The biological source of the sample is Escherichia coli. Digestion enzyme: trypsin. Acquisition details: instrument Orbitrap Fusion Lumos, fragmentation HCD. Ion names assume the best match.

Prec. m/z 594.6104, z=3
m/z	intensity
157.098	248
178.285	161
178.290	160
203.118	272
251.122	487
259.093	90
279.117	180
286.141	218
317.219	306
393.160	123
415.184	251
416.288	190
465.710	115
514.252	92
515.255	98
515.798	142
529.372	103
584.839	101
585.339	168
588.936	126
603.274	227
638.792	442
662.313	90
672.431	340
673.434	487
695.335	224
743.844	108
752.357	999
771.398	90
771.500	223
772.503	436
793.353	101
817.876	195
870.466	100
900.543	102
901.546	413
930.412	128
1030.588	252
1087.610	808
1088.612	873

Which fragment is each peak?
  662.313 y6
  793.353 y7 +M
  930.412 y8 +H
  465.710 y8^2+
  603.274 y10^2+ +FQ
  638.792 y11^2+ +A
  695.335 y12^2+ +L
  752.357 y13^2+ +N
  817.876 y14^2+ +M
  279.117 b2 +FM
  393.160 b3 +N
  743.844 y13-17^2+
  251.122 a2
  588.936 precursor-17^3+

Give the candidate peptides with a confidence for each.
FMNLAFQHMADTAER
Confidence: 99%

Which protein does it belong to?
Uncharacterized protein YecA (yecA, P0AD05), residues 75 to 89.